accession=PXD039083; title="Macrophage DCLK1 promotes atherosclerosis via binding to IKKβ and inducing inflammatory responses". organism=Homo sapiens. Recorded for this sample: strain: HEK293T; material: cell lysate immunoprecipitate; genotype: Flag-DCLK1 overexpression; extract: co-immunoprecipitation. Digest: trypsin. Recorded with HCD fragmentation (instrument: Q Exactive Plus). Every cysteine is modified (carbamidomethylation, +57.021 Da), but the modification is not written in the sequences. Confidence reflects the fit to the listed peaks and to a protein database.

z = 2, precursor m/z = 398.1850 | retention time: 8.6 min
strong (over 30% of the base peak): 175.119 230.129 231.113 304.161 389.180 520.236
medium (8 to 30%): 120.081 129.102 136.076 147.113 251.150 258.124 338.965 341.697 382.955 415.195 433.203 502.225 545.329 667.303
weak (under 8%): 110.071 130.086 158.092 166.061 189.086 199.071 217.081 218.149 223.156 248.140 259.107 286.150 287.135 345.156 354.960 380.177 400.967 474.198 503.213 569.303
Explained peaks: 175.12 y(1)+ +R | 304.16 y(2)+ +E | 433.20 y(3)+ +E | 520.24 y(4)+ +S | 667.30 y(5)+ +F | 158.09 y(1)-NH3+ | 286.15 y(2)-H2O+ | 287.14 y(2)-NH3+ | 415.20 y(3)-H2O+ | 502.23 y(4)-H2O+ | 503.21 y(4)-NH3+ | 258.12 b(3)-H2O+ | 345.16 b(4)-H2O+ | 474.20 b(5)-H2O+ | 248.14 a(3)+ | 389.18 parent-H2O++ | 189.09 internal SE-CO | 199.07 internal SE-H2O | 217.08 internal SE | 120.08 imm. F
Best match: AGFSEER
Confidence: 0.50
Not ruled out: AGFESER (0.25)
The order of two neighbouring residues is in doubt.
Neutral mass: 794.355 Da